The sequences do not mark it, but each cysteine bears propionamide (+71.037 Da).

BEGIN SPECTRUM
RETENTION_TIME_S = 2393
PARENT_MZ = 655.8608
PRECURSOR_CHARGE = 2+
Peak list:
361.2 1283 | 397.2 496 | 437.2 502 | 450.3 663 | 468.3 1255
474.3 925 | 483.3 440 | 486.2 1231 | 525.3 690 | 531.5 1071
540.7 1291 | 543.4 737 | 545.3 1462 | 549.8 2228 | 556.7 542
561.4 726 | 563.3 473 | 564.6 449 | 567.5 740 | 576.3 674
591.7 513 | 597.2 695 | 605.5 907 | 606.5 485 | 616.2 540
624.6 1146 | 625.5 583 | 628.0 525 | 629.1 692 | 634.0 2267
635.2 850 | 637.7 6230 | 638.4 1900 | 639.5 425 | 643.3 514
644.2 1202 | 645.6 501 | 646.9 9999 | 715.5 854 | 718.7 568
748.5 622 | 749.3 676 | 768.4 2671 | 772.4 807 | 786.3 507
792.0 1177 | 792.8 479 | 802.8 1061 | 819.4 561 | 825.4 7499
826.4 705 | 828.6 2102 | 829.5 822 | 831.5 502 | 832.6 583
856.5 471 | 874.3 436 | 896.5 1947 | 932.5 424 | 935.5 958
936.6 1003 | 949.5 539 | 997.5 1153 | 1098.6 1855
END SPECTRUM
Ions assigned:
- 397.2: b4-H2O
- 437.2: y3
- 468.3: b5-H2O
- 486.2: b5
- 525.3: b6-H2O
- 543.4: b6
- 549.8: y10++
- 646.9: precursor-H2O++
- 768.4: y6
- 825.4: y7
- 826.4: y7 M+1
- 856.5: b9-H2O
- 896.5: y8
- 997.5: y9
- 1098.6: y10
Best candidate: VLTTAGPYAYVR
Conf.: 99%
Modifications: none
Molecular formula: C61H95N15O17
Matched intensity: 42%
Cleavages seen: 6 of 11
Residues whose order the peaks leave open: V1-L2, P7-A9, Y10-R12

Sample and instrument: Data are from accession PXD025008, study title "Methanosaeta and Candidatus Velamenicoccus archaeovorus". Differential ultracentrifugation (10 000 S and 100 S), protein extraction, SDS-PAGE with 10 slices per lane, in-gel trypsin digestion, C18 ZipTip cleanup, Easy-nLC II nano-HPLC with LTQ Orbitrap Velos MS/MS. Recorded for this sample: run type: fraction series; organism: Methanosaeta and Candidatus Velamenicoccus archaeovorus (enrichment culture); material: cells; medium: methanogenic medium with limonene as carbon source; extract: 10 000 S pellet (10kS cells); fraction: gel slice 10. Proteins were digested with trypsin. Mass spectrometer: LTQ Orbitrap Velos. Fragmentation method: CID. Fragment m/z values are accurate only to about 0.5.